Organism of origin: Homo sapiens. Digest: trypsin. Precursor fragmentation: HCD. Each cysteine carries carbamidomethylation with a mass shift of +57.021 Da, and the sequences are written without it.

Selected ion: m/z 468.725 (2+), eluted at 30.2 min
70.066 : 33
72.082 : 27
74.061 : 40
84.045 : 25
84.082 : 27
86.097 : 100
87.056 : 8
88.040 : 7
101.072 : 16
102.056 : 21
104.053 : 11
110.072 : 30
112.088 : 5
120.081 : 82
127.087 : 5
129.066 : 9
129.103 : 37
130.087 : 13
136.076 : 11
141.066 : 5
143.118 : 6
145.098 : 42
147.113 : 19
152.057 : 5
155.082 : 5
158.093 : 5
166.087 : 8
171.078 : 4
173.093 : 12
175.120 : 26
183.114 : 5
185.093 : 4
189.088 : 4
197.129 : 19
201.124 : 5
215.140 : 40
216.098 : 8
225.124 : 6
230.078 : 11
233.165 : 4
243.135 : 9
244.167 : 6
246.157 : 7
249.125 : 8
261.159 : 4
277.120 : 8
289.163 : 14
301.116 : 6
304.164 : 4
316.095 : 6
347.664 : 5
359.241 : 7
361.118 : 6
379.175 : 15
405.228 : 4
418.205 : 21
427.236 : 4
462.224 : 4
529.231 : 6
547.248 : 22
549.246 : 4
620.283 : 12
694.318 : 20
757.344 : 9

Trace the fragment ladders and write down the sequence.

The precursor appears at m/z 468.725 with charge 2+; its neutral mass is 935.435 Da.

Starting from water plus a proton (19.018), the y series reads from the C-terminus:
y1 175.120: +156.102 = R
y2 289.163: +114.043 = N
y3 418.205: +129.042 = E
y4 547.248: +129.043 = E
y5 694.318: +147.070 = F
Intact peptide (MH+) less the final y ion: 242.12 = possibly E + L/I, or K + N (order not shown)

Combined: <gap 242.12>FEENR. These steps give only the mass of each gap.

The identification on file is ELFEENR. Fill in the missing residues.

Gap 242.12 -> EL (242.127)
The whole peptide comes to 935.435 Da, against 935.435 measured.

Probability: 95%
Identified fragments:
immonium E-H2O 84.045
immonium L/I 86.097
immonium N 87.056
a(1)+ 102.056
immonium R-NH3 112.088
immonium F 120.081
y(1)-NH3+ 158.093
y(1)+ 175.120
a(2)+ 215.140
b(2)-H2O+ 225.124
b(2)+ 243.135
y(2)+ 289.163
y(5)++ 347.664
y(3)+ 418.205
y(4)+ 547.248
y(5)+ 694.318